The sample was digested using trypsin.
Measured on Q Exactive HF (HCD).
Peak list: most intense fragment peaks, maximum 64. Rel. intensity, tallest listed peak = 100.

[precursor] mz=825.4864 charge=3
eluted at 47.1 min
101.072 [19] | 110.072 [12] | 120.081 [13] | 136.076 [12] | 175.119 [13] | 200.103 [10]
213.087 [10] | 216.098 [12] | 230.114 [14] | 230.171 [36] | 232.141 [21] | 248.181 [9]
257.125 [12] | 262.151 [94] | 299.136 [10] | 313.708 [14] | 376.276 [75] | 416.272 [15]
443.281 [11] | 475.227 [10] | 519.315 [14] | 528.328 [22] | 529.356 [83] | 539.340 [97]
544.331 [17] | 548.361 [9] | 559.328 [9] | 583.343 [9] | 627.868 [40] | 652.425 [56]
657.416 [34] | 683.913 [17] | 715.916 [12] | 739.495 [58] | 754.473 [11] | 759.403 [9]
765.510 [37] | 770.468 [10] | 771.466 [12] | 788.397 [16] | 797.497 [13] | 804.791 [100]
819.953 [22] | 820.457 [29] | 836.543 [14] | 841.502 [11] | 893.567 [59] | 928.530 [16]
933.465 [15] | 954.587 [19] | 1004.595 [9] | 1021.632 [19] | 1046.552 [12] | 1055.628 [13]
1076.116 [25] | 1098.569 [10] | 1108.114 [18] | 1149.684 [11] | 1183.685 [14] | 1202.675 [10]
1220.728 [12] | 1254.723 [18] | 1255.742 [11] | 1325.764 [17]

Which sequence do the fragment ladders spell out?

Precursor record: m/z 825.4864 | charge 3+ | neutral mass 2473.437 Da.

y series, reading in from the C-terminus, initial value water plus a proton (19.018):
y1 376.276: +357.258 = K(+229.16)
y2 539.340: +163.064 = Y
y3 652.425: +113.085 = L/I
y4 765.510: +113.085 = L/I
y5 836.543: +71.033 = A
y6 893.567: +57.024 = G
y7 1021.632: +128.065 = Q
y8 1149.684: +128.052 = Q
y9 1220.728: +71.044 = A
Delta (MH+ - last y): 1253.72 = a gap that this step does not resolve

The b-ion series, read from the N-terminus, with a start of 1.007 (one proton):
b2 416.272: +415.265 = a gap consistent with S + V, after taking off the terminal +229.16
b3 529.356: +113.084 = L/I
b5 739.495: +210.139 = a gap consistent with L/I + P
b7 954.587: +215.092 = a gap consistent with N + T, or Q + S
b8 1055.628: +101.041 = T
b9 1183.685: +128.057 = Q
b10 1254.723: +71.038 = A
b11 1325.764: +71.041 = A

From these steps alone: [415.265]L[210.139][215.092]TQAAQQGALLYK(tmt). L is written for L/I.

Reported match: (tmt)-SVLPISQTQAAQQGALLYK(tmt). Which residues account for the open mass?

(tmt)-SV accounts for the 415.265 gap (calc. 415.263).
PI accounts for the 210.139 gap (calc. 210.137).
SQ accounts for the 215.092 gap (calc. 215.091).
Whole peptide: calculated 2473.431 Da, measured 2473.437.

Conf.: 99%
Annotated peaks: Imm-Q = 101.072, Imm-Y = 136.076, int. QA = 200.103, int. SQ = 216.098, int. QT = 230.114, whole tag = 230.171, int. QQ = 257.125, y1 = 376.276, b2 = 416.272, b3 = 529.356, y2 = 539.340, y3 = 652.425, b5 = 739.495, y4 = 765.510, y5 = 836.543, y6 = 893.567, b7 = 954.587, y7-NH3 = 1004.595, y7 = 1021.632, b8 = 1055.628, y8 = 1149.684, b9 = 1183.685, y9 = 1220.728, b10 = 1254.723, b11 = 1325.764